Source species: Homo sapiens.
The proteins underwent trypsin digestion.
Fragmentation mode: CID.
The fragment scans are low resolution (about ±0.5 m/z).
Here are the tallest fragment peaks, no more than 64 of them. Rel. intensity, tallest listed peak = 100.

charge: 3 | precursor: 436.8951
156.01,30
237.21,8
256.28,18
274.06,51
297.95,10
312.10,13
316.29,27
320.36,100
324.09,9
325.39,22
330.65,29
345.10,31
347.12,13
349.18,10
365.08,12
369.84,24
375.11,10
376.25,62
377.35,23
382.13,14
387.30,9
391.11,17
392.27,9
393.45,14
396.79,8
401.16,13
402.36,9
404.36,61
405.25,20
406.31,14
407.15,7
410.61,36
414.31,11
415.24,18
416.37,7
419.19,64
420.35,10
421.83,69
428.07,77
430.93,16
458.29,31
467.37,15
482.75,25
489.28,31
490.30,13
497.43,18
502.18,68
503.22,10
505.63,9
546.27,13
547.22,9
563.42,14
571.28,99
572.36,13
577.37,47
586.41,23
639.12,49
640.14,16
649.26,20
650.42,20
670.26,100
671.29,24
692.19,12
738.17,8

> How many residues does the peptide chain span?
Length: 8 residues.

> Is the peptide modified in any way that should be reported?
Yes. To be listed: a TMT 6/10/11-plex tag on the N-terminus and carbamidomethylation on C7.

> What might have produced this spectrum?
(+229.16)-DLLVHWC(+57.02)H
Conf.: confident, 99%

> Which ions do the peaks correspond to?
156.01: y1, 320.36: y4++, 345.10: b1, 369.84: y5++, 404.36: b5++, 430.93: precursor-H2O+++, 458.29: b2, 482.75: y7++, 497.43: b6++, 502.18: y3, 503.22: y3 isotope, 571.28: b3, 572.36: b3 isotope, 577.37: b7++, 639.12: y4, 640.14: y4 isotope, 670.26: b4, 671.29: b4 isotope, 738.17: y5

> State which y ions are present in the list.
y1, y3, y4, y5 and y7.